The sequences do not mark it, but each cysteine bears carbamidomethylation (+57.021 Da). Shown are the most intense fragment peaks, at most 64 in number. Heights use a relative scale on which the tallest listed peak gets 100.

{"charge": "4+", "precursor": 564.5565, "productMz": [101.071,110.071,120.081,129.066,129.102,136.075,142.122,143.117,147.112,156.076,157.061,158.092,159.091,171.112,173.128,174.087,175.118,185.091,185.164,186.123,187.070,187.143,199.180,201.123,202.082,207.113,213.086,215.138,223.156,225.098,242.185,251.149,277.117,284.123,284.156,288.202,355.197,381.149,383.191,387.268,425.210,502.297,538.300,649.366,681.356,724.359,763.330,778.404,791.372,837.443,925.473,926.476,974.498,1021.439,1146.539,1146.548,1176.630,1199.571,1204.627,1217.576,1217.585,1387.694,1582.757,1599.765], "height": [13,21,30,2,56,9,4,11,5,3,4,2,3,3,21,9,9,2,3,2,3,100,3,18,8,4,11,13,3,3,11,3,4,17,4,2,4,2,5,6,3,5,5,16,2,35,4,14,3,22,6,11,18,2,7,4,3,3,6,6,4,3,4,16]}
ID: TLSIIKPDAVAGN(deam)HIGEIYSR, probability 0.95
Modifications: deamidation on N13
Elemental formula: C100H163N27O32
Precursor error: +0.5 ppm
Intensity explained: 62%
Bond coverage: 11 of 20
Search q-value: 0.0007
Precursor neutral mass: 2254.197 Da
Order not shown by the fragments: T1-L2, S3-K6, P7-D8, A9-V10, G12-N13, G16-E17, Y19-S20
Marked peaks: 175.118 y1, 425.210 y3, 538.300 y4, 724.359 y6, 837.443 y7, 974.498 y8, 1146.548 y10, 1217.585 y11, 1387.694 y13, 1599.765 y15, 215.138 b2, 158.092 y1-NH3, 1199.571 y11-H2O, 284.156 b3-H2O, 187.143 a2, 101.071 int. AG-CO, 129.066 int. AG, 143.117 int. AV-CO, 171.112 int. AV, 173.128 int. LS-CO, 185.091 int. PD-CO, 187.070 int. DA, 201.123 int. LS, 213.086 int. PD, 223.156 int. HI-CO, 242.185 int. IK, 251.149 int. HI, 284.123 int. PDA, 381.149 int. AGN(deam)H, 383.191 int. PDAV, 110.071 imm H, 136.075 imm Y

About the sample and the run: The sample was digested using trypsin. Recorded on Q Exactive. Fragment peaks have been charge-reduced to 1+ wherever their charge could be determined.